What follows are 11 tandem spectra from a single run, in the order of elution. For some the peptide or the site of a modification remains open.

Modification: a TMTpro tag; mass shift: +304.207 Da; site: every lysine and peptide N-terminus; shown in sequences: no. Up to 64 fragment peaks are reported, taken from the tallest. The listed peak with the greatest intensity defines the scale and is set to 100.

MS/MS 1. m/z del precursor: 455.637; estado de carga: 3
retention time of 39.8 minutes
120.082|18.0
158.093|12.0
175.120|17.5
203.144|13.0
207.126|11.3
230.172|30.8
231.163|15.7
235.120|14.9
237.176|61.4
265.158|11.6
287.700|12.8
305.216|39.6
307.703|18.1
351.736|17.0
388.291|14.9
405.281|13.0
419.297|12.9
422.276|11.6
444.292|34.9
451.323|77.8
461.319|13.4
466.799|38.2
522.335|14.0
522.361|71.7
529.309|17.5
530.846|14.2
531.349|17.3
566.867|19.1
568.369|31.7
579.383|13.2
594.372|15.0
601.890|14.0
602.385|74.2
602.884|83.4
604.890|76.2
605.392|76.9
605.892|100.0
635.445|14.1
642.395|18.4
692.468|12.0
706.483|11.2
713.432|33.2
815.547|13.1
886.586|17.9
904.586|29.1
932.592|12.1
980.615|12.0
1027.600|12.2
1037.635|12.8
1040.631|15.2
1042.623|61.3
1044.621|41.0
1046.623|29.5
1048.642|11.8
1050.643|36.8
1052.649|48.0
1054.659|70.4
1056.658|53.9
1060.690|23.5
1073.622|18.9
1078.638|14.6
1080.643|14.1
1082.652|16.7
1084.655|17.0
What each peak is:
mz,ion
451.323,y1 +K
522.361,y2 +A
635.445,y3 +L
706.483,y4 +A
904.586,y6 +PT
461.319,b1 +R
231.163,b1++
422.276,b5++
642.395,b3-NH3
713.432,b4-NH3
305.216,cleaved tag
Proposed sequence: RPTALAK, 98%
PTMs: only the fixed ones | Matched intensity: 18% | From protein: 1-phosphatidylinositol 3-phosphate 5-kinase (Pikfyve, Q9Z1T6) | Location: 1905-1911 | Taxon: Mus musculus

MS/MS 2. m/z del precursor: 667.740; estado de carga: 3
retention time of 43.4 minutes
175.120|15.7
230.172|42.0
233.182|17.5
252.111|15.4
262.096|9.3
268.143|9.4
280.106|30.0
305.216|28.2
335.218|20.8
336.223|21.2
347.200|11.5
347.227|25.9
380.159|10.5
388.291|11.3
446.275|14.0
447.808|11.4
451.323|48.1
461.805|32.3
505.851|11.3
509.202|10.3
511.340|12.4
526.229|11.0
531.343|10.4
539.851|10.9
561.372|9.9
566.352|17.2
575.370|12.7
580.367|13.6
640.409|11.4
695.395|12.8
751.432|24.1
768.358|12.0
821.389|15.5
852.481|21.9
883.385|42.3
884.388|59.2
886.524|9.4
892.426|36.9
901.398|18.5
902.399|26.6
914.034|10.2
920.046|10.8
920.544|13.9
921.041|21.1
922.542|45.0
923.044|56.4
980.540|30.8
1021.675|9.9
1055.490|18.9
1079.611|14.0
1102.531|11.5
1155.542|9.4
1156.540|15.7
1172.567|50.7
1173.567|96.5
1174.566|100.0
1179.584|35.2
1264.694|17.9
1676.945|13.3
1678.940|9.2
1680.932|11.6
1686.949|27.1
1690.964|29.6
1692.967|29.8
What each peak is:
mz,ion
451.323,y1 +K
580.367,y2 +E
751.432,y4 +GN
852.481,y5 +T
980.540,y7 +GA
1079.611,y8 +V
1264.694,y10 +GQ
461.805,b3++ +KGQ
1021.675,b4 +V
511.340,b4++
539.851,b5++ +G
575.370,b6++ +A
305.216,cleaved tag
Proposed sequence: KGQVGATGNEK, 99%
PTMs: only the fixed ones | Matched intensity: 19% | From protein: Myosin light chain kinase, smooth muscle (Mylk, Q6PDN3) | Location: 1101-1111 | Taxon: Mus musculus

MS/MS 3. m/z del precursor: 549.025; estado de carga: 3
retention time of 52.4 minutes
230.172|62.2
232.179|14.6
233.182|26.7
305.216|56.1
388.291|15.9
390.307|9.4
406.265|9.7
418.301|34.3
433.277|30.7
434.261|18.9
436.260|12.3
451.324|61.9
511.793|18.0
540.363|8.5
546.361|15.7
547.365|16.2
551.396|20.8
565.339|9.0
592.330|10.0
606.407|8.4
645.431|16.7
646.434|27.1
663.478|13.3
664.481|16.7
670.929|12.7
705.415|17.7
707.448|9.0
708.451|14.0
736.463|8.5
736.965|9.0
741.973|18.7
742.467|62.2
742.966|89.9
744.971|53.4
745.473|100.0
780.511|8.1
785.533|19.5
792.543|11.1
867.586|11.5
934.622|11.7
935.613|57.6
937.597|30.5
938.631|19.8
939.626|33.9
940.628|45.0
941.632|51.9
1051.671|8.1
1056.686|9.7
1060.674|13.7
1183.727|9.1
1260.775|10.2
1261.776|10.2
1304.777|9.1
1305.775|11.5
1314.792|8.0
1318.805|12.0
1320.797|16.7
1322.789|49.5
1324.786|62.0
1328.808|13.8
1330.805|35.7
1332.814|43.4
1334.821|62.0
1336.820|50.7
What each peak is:
mz,ion
451.324,y1 +K
606.407,y6++
434.261,b1 +E
592.330,b3 +TG
705.415,b4 +I
547.365,y5-NH3++
406.265,a1
305.216,cleaved tag
Proposed sequence: ETGIKGK, 40% / EGTIGKK, 10% / ETGGKLK, 5% / none of these, 45%

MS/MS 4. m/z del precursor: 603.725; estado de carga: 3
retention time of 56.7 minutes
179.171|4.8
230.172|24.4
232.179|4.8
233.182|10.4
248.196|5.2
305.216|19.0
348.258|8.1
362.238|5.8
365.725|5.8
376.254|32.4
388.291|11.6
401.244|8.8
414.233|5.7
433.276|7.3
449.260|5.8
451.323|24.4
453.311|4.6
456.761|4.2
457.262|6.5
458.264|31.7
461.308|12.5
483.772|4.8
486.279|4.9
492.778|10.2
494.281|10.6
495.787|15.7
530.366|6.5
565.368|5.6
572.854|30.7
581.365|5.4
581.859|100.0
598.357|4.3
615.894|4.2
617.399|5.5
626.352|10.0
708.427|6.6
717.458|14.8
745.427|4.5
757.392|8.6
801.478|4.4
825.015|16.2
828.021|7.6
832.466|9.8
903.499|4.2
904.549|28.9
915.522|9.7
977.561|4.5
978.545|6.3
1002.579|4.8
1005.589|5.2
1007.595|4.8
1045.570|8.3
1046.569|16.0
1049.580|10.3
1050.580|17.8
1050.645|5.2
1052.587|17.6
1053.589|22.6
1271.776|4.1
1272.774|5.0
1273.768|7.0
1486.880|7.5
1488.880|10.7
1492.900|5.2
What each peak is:
mz,ion
451.323,y1 +K
708.427,y3 +EQ
904.549,y5 +PV
717.458,y7++ +PK
376.254,b1 +A
453.311,b3++ +PK
615.894,b6++ +PVE
348.258,a1
305.216,cleaved tag
Proposed sequence: APKPVEQK, 95%
PTMs: only the fixed ones | Matched intensity: 19% | From protein: GRB2-associated and regulator of MAPK protein (Garem1, Q3UFT3) | Location: 729-736 | Taxon: Mus musculus

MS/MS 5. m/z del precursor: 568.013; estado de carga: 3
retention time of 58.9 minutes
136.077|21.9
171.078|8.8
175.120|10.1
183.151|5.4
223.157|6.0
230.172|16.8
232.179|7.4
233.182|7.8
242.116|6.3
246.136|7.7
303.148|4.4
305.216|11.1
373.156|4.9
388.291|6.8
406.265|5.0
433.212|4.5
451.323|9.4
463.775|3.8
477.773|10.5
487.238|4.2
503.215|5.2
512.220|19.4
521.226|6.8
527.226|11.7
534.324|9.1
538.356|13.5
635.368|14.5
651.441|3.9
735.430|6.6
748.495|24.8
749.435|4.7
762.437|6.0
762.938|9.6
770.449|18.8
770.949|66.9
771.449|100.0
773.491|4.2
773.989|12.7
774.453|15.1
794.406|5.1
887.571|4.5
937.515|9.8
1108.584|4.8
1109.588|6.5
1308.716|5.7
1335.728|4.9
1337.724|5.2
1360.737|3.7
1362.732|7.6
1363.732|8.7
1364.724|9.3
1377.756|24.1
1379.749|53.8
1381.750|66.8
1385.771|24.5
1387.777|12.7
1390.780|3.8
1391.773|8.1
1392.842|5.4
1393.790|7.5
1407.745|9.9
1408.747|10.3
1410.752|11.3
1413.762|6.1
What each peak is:
mz,ion
451.323,y1 +K
538.356,y2 +S
651.441,y3 +L
748.495,y4 +P
406.265,b1 +T
534.324,b2 +Q
635.368,b3 +T
477.773,b5++ +YR
887.571,y5-NH3
937.515,b5-NH3
136.077,immonium Y
305.216,cleaved tag
Proposed sequence: TQTYRPLSK, 99%
PTMs: only the fixed ones | Matched intensity: 17% | From protein: Sorbin and SH3 domain-containing protein 2 (Sorbs2, Q3UTJ2) | Location: 228-236 | Taxon: Mus musculus

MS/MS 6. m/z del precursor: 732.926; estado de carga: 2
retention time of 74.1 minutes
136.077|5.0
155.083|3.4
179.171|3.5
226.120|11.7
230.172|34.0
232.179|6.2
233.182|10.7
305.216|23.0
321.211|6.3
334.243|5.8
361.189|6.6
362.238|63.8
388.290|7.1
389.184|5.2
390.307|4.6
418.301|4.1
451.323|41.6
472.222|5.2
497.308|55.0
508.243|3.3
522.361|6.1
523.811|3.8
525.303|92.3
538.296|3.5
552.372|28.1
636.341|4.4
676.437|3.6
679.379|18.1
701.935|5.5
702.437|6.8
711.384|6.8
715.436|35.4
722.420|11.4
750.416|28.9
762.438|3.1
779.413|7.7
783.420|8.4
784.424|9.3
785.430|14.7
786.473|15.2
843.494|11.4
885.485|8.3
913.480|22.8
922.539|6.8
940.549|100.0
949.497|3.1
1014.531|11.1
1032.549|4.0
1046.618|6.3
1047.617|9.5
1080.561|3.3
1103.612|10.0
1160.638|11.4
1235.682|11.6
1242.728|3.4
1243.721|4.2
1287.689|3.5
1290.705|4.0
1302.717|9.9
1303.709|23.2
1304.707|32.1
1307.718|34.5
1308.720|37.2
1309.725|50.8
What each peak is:
mz,ion
451.323,y1 +K
552.372,y2 +T
715.436,y3 +Y
786.473,y4 +A
843.494,y5 +G
940.549,y6 +P
1103.612,y7 +Y
362.238,b1 +G
525.303,b2 +Y
679.379,b4 +PG
750.416,b5 +A
913.480,b6 +Y
1014.531,b7 +T
922.539,y6-H2O
334.243,a1
497.308,a2
722.420,a5
885.485,a6
155.083,internal-PG
226.120,internal-PGA
389.184,internal-YPGA
136.077,immonium Y
305.216,cleaved tag
Proposed sequence: GYPGAYTK, 99%
PTMs: only the fixed ones | Matched intensity: 59% | From protein: Trifunctional purine biosynthetic protein adenosine-3 (Gart, Q64737) | Location: 343-350 | Taxon: Mus musculus

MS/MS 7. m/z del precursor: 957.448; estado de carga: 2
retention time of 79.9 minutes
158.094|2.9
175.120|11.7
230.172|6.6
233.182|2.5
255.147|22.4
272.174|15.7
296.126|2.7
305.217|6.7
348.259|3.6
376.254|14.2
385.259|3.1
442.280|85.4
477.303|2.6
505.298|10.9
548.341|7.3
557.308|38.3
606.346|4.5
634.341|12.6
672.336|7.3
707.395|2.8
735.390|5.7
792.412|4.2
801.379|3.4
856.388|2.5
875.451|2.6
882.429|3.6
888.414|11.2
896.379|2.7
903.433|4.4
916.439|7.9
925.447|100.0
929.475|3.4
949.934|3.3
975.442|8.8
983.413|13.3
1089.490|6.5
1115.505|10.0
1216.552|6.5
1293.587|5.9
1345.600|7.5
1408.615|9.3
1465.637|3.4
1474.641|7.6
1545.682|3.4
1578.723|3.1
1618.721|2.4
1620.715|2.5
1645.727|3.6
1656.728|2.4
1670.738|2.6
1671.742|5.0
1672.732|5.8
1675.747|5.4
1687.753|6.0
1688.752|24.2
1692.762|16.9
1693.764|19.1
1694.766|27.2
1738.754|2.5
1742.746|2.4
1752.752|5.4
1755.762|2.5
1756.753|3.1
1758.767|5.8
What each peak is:
mz,ion
175.120,y1 +R
272.174,y2 +P
385.259,y3 +L
442.280,y4 +G
557.308,y5 +D
672.336,y6 +D
801.379,y7 +E
888.414,y8 +S
975.442,y9 +S
376.254,b1 +A
505.298,b2 +E
634.341,b3 +E
735.390,b4 +T
792.412,b5 +G
158.094,y1-NH3
255.147,y2-NH3
1115.505,y11-CH4SO
1216.552,y12-CH4SO
1345.600,y13-CH4SO
1474.641,y14-CH4SO
875.451,b6-CH4SO
1293.587,b10-CH4SO
1408.615,b11-CH4SO
1465.637,b12-CH4SO
1578.723,b13-CH4SO
348.259,a1
477.303,a2
606.346,a3
707.395,a4
925.447,precursor-CH4SO++
305.217,cleaved tag
Proposed sequence: AEETGM[Oxidation]SSEDDGLPR, 99%
PTMs: oxidation on M6 | Matched intensity: 67% | From protein: Capping protein inhibiting regulator of actin like (Cracdl, E9Q3M9) | Location: 147-161 | Taxon: Mus musculus

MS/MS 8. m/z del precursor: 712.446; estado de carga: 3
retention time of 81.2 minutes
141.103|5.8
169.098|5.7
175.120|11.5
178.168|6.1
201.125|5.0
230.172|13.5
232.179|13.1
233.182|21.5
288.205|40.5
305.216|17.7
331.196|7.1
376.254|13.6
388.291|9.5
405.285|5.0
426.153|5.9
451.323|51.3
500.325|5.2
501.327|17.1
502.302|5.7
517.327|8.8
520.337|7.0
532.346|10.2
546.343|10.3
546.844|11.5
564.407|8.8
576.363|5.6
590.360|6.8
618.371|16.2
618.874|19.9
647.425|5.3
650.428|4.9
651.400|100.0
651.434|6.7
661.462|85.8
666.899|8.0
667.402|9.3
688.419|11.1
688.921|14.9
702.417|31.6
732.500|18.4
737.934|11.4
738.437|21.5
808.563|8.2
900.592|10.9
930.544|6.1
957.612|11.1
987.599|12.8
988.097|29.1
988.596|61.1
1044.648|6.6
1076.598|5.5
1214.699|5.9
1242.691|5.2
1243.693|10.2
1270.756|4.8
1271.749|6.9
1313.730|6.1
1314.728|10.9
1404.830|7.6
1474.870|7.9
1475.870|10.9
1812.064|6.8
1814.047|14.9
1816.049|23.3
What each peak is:
mz,ion
451.323,y1 +K
564.407,y2 +L
661.462,y3 +P
732.500,y4 +A
900.592,y6 +PA
957.612,y7 +G
1044.648,y8 +S
376.254,b1 +A
808.563,b2 +K
546.343,b5++ +GPE
618.371,b7++ +SG
666.899,b8++ +P
702.417,b9++ +A
1474.870,b10 +A
737.934,b10++
305.216,cleaved tag
546.844,b5++ iso1
618.874,b7++ iso1
667.402,b8++ iso1
1475.870,b10 iso1
Proposed sequence: AKGPESGPAAPLK, 99%
PTMs: only the fixed ones | Matched intensity: 38% | From protein: SH3 and multiple ankyrin repeat domains protein 2 (Shank2, Q80Z38) | Location: 804-816 | Taxon: Mus musculus

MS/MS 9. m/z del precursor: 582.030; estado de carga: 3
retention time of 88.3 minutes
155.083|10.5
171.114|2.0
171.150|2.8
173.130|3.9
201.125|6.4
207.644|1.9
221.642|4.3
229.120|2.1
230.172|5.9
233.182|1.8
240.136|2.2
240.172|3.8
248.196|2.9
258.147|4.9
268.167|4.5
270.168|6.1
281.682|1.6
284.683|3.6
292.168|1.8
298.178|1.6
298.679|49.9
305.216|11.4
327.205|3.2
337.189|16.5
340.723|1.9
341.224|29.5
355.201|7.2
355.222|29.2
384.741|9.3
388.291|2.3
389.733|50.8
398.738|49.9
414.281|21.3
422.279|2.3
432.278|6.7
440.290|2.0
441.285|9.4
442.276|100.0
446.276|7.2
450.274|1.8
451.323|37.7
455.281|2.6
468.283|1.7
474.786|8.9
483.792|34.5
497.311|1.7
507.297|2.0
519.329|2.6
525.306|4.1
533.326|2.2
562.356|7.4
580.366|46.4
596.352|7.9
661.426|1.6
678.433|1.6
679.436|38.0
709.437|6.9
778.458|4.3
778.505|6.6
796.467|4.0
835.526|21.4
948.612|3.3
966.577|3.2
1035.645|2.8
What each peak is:
mz,ion
451.323,y1 +K
580.366,y2 +E
679.436,y3 +V
778.505,y4 +V
835.526,y5 +G
948.612,y6 +I
1035.645,y7 +S
442.276,b1 +H
221.642,b1++
270.168,b2++ +P
596.352,b3 +G
298.679,b3++
709.437,b4 +L
355.222,b4++
796.467,b5 +S
398.738,b5++
455.281,b6++ +I
966.577,b7 +G
483.792,b7++
533.326,b8++ +V
562.356,y2-H2O
281.682,y2-H2O++
661.426,y3-H2O
778.458,b5-H2O
389.733,b5-H2O++
446.276,b6-H2O++
474.786,b7-H2O++
414.281,a1
155.083,internal-PG
171.114,internal-GL
173.130,internal-LS-CO
201.125,internal-LS
229.120,internal-VE
240.136,internal-GLS-H2O
258.147,internal-GLS
268.167,internal-PGL
355.201,internal-PGLS
468.283,internal-PGLSI
525.306,internal-PGLSIG
305.216,cleaved tag
Proposed sequence: HPGLSIGVVEK, 99%
PTMs: only the fixed ones | Matched intensity: 84% | From protein: L-2-hydroxyglutarate dehydrogenase, mitochondrial (L2hgdh, Q91YP0) | Location: 72-82 | Taxon: Mus musculus

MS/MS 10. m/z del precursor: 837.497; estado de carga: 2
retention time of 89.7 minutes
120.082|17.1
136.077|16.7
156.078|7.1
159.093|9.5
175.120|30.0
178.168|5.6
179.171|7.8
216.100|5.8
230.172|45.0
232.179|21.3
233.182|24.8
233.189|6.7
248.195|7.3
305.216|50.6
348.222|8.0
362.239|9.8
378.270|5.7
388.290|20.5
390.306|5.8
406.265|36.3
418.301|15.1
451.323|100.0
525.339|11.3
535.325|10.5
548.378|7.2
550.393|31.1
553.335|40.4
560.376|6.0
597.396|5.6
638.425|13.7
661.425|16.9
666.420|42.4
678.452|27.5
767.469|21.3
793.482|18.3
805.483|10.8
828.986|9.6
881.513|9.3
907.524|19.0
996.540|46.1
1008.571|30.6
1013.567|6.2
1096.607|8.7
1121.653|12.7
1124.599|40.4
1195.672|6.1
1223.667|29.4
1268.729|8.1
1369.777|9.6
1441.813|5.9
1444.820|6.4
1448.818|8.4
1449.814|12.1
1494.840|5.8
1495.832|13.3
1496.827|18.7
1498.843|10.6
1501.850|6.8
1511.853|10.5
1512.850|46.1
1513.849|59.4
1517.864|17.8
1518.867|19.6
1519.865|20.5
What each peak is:
mz,ion
451.323,y1 +K
550.393,y2 +V
678.452,y3 +Q
793.482,y4 +D
907.524,y5 +N
1008.571,y6 +T
1121.653,y7 +L
1268.729,y8 +F
406.265,b1 +T
553.335,b2 +F
666.420,b3 +L
767.469,b4 +T
881.513,b5 +N
996.540,b6 +D
1124.599,b7 +Q
1223.667,b8 +V
661.425,y3-NH3
535.325,b2-H2O
378.270,a1
525.339,a2
638.425,a3
1096.607,a7
1195.672,a8
828.986,precursor-NH3++
216.100,internal-TN
120.082,immonium F
305.216,cleaved tag
Proposed sequence: TFLTNDQVK, 99%
PTMs: only the fixed ones | Matched intensity: 55% | From protein: E3 SUMO-protein ligase RanBP2 (Ranbp2, Q9ERU9) | Location: 2019-2027 | Taxon: Mus musculus

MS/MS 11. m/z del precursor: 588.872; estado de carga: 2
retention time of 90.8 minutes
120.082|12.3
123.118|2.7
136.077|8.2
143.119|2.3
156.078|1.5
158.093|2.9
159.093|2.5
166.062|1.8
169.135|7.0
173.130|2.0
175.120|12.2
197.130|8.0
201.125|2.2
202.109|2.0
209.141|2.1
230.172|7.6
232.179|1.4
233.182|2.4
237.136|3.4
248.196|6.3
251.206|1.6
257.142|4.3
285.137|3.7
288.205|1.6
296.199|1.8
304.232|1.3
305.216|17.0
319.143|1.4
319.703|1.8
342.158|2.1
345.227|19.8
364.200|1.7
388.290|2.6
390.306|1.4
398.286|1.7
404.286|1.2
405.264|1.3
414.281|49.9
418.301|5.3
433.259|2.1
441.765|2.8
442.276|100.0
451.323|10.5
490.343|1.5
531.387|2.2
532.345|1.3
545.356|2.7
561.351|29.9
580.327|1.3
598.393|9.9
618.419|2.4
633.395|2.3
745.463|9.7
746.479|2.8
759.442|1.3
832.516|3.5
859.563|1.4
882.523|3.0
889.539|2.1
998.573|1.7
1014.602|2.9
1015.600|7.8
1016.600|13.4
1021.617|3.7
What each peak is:
mz,ion
175.120,y1 +R
288.205,y2 +I
345.227,y3 +G
759.442,y7
418.301,b1 +L
531.387,b2 +L
618.419,b3 +S
832.516,b5 +VD
889.539,b6 +G
158.093,y1-NH3
390.306,a1
305.216,cleaved tag
Proposed sequence: LLSVDGIR, 90%
PTMs: only the fixed ones | Matched intensity: 16% | From protein: Glutamate receptor-interacting protein 1 (Grip1, Q925T6) | Location: 203-210 | Taxon: Mus musculus

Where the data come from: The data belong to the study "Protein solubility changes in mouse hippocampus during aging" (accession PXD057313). Sample source (organism): Mus musculus. The study examines how protein solubility changes in the mouse hippocampus during aging, profiling soluble and insoluble protein fractions. Samples from different ages and fractions were labelled with 18-plex TMT, pooled, and fractionated by basic pH reverse phase chromatography, so each run holds all conditions. Hippocampal tissue fractions run on short gels, in-gel trypsin digestion, TMT18-plex labelling, pooled, basic pH RP fractionation, nano C18 90 min gradient LC-MS/MS on Orbitrap Exploris 480, data-dependent HCD. Sample details: run type: fraction series; material: hippocampus; fraction: 9. Digestion protease: trypsin. The instrument was Orbitrap Exploris 480, and the fragmentation method was HCD.